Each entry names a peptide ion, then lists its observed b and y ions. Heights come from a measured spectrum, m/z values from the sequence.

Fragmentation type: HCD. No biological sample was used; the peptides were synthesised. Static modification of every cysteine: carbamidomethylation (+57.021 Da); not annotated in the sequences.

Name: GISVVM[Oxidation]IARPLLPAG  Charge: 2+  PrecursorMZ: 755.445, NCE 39
147.076 / 10 [y2+]
171.113 / 42 [b2+]
244.129 / 100 [y3+]
258.145 / 40 [b3+]
357.213 / 20 [y4+]
723.451 / 13 [y7+]
794.488 / 30 [y8+]
907.572 / 30 [y9+]
1054.608 / 17 [y10+]
1153.676 / 19 [y11+]

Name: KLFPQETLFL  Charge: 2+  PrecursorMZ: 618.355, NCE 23
132.102 / 14 [y1+]
242.186 / 3 [b2+]
279.170 / 56 [y2+]
389.255 / 29 [b3+]
392.254 / 2 [y3+]
422.732 / 7 [b7++]
479.274 / 11 [b8++]
486.307 / 1 [b4+]
493.302 / 2 [y4+]
552.808 / 20 [b9++]
614.366 / 3 [b5+]
622.345 / 1 [y5+]
743.409 / 6 [b6+]
750.403 / 1 [y6+]
844.456 / 18 [b7+]
847.456 / 30 [y7+]
957.540 / 100 [b8+]
994.524 / 6 [y8+]
1104.609 / 33 [b9+]

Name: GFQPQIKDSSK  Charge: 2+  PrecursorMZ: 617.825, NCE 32
147.113 / 5 [y1+]
205.097 / 22 [b2+]
234.145 / 3 [y2+]
321.177 / 10 [y3+]
333.156 / 10 [b3+]
403.224 / 1 [y7++]
430.208 / 1 [b4+]
436.204 / 8 [y4+]
451.751 / 27 [y8++]
515.780 / 1 [y9++]
558.267 / 1 [b5+]
564.299 / 16 [y5+]
589.314 / 1 [y10++]
671.351 / 1 [b6+]
677.383 / 12 [y6+]
805.441 / 5 [y7+]
902.494 / 100 [y8+]
914.473 / 2 [b8+]
1001.505 / 1 [b9+]
1030.553 / 1 [y9+]
1088.537 / 1 [b10+]

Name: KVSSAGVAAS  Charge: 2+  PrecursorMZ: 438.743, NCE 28
106.050 / 47 [y1+]
177.087 / 33 [y2+]
228.171 / 4 [b2+]
248.124 / 6 [y3+]
315.184 / 14 [b7++]
350.703 / 29 [b8++]
530.293 / 22 [b6+]
629.362 / 71 [b7+]
700.399 / 100 [b8+]
771.436 / 26 [b9+]

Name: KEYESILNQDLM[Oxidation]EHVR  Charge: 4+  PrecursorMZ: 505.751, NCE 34
175.119 / 70 [y1+]
211.108 / 8 [b3++]
258.145 / 13 [b2+]
274.187 / 46 [y2+]
344.166 / 22 [y5++]
400.708 / 25 [y6++]
411.246 / 52 [y3+]
421.208 / 12 [b3+]
458.221 / 25 [y7++]
522.251 / 23 [y8++]
540.289 / 61 [y4+]
550.251 / 23 [b4+]
579.272 / 63 [y9++]
635.814 / 17 [y10++]
637.283 / 94 [b5+]
687.324 / 47 [y5+]
750.367 / 100 [b6+]
800.408 / 32 [y6+]
863.451 / 10 [b7+]
915.435 / 44 [y7+]
1043.494 / 6 [y8+]

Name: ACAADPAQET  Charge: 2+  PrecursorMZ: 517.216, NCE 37
120.066 / 9 [y1+]
232.075 / 100 [b2+]
303.112 / 53 [b3+]
374.149 / 5 [b4+]
489.176 / 25 [b5+]
545.257 / 6 [y5+]
586.229 / 5 [b6+]
657.266 / 9 [b7+]

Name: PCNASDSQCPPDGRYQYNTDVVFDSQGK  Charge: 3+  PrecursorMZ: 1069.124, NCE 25
147.113 / 3 [y1+]
204.134 / 13 [y2+]
258.091 / 26 [b2+]
372.134 / 22 [b3+]
419.225 / 30 [y4+]
443.171 / 15 [b4+]
534.252 / 11 [y5+]
645.230 / 19 [b6+]
681.320 / 18 [y6+]
780.389 / 13 [y7+]
860.320 / 8 [b8+]
938.945 / 41 [y16++]
994.484 / 5 [y9+]
1020.351 / 16 [b9+]
1044.985 / 10 [y18++]
1093.511 / 100 [y19++]
1095.532 / 8 [y10+]
1163.958 / 6 [b20++]
1173.526 / 22 [y20++]
1281.072 / 28 [y22++]
1329.483 / 6 [b12+]
1338.585 / 13 [y23++]
1382.101 / 13 [y24++]
1394.074 / 5 [b24++]

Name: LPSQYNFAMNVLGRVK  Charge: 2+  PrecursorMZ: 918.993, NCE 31
147.113 / 2 [y1+]
211.144 / 15 [b2+]
298.176 / 10 [b3+]
402.282 / 4 [y3+]
426.235 / 22 [b4+]
459.304 / 35 [y4+]
572.388 / 28 [y5+]
589.298 / 5 [b5+]
671.456 / 8 [y6+]
703.341 / 9 [b6+]
770.409 / 8 [y13++]
785.499 / 25 [y7+]
796.406 / 21 [b14++]
813.925 / 22 [y14++]
845.940 / 10 [b15++]
850.409 / 4 [b7+]
862.451 / 100 [y15++]
916.540 / 37 [y8+]
987.577 / 66 [y9+]
1134.645 / 35 [y10+]
1248.688 / 56 [y11+]
1265.598 / 5 [b11+]
1411.751 / 34 [y12+]
1539.810 / 4 [y13+]
1626.842 / 15 [y14+]